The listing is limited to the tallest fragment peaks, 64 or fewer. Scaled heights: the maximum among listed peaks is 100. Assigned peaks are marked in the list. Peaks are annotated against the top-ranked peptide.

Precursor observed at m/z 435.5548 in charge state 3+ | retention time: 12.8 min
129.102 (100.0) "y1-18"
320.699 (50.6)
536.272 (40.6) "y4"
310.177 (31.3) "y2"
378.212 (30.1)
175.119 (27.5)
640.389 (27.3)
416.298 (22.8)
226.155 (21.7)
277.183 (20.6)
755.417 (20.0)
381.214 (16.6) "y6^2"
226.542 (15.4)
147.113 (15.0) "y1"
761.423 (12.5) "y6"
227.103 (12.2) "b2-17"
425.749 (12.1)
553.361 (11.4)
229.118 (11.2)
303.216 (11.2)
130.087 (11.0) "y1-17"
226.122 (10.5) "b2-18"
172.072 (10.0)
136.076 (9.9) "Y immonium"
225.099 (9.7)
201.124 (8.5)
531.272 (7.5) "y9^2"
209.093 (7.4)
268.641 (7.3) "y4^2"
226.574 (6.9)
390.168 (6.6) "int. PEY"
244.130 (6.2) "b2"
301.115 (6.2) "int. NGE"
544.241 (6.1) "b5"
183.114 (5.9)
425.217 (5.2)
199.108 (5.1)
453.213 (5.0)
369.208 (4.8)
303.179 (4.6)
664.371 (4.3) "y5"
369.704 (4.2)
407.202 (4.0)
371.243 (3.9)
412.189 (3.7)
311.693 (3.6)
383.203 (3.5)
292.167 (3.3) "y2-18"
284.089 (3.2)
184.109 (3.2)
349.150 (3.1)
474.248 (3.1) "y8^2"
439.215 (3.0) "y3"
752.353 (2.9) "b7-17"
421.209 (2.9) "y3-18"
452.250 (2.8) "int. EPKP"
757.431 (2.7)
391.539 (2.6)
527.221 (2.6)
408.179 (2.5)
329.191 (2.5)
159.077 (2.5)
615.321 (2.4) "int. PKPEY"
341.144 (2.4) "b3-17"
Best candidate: DKNGEPKPEYK, 0.99
PTMs: none
Mass error: +1.3 ppm
Bond coverage: 8 of 10
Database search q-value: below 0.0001
Taxon: Fervidobacterium pennivorans
Precursor neutral mass: 1303.643 Da
Peptide ends: one end was not made by the enzyme
Residues the ladder does not order: D1-K2, G4-E5

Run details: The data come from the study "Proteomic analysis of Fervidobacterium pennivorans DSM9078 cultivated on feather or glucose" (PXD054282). Taxonomy: Fervidobacterium pennivorans DSM 9078. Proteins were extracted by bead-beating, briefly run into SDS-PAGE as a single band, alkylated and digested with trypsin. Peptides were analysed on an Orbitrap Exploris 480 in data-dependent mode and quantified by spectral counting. Recorded for this sample: strain: DSM 9078; genome: CP003260. Digestion was done with trypsin. Instrument | Orbitrap Exploris 480.